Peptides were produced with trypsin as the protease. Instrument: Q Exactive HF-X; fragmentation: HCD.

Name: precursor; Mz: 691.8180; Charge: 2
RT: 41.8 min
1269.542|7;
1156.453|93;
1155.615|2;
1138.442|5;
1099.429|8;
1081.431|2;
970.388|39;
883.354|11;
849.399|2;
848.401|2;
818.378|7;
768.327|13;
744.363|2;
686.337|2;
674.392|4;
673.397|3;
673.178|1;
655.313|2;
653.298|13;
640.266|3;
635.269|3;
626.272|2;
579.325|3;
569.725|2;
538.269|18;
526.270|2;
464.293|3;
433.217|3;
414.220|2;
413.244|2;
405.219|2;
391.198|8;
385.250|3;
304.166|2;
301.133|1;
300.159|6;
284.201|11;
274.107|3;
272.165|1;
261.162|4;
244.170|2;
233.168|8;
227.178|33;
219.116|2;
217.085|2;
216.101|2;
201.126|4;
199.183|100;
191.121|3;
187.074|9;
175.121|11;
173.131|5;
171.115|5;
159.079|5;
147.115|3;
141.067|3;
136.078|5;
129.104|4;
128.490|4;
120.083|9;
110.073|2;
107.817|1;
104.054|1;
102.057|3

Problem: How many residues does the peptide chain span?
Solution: The peptide is 12 residues long.

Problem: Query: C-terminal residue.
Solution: Arginine, symbol R.

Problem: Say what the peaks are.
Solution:
102.057,E immonium
120.083,F immonium
159.079,internal-GE-CO
171.115,internal-LG
175.121,y1
187.074,internal-GE
199.183,a2
217.085,internal-ES
227.178,b2
274.107,internal-GES
284.201,b3
300.159,internal-LGE
304.166,y2
385.250,a4
391.198,y3
413.244,b4
538.269,y4
569.725,y10-H2O++
626.272,y11-H2O++
635.269,y11++
653.298,y5
768.327,y6
883.354,y7
970.388,y8
1081.431,y9-H2O
1099.429,y9
1138.442,y10-H2O
1156.453,y10
1269.542,y11

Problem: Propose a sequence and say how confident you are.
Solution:
1. LLGESDDDFSER	0.99

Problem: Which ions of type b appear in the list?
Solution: b2, b3 and b4.

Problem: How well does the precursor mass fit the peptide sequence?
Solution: Expected m/z 691.8072; deviation +15.7 ppm.